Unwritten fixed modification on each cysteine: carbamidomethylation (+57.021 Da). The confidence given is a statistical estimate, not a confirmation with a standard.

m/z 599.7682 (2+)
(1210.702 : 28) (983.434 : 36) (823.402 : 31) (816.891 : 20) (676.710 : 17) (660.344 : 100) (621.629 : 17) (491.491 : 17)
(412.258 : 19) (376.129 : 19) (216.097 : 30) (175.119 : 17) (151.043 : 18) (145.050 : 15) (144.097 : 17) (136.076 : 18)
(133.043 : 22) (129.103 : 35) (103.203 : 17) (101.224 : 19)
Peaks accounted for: 175.119 y1, 660.344 y6, 823.402 y7, 983.434 y8, 216.097 b2, 376.129 b3, 133.043 Imm-C(cam), 136.076 Imm-Y
Candidate: TNCYGNSLNR (0.90)
Chemical formula: C47H75N17O18S
Share of listed intensity explained: 53%
Protein match: Protein CTLA-2-alpha (Ctla2a, P12399)
Protein positions: 101-110
Organism: Mus musculus
Observed mass: 1197.522 Da

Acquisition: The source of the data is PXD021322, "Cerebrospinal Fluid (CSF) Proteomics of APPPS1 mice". Species sampled: Mus musculus. Sample details: material: cerebrospinal fluid; time: adult. Digest: trypsin. Setup: Q Exactive, HCD.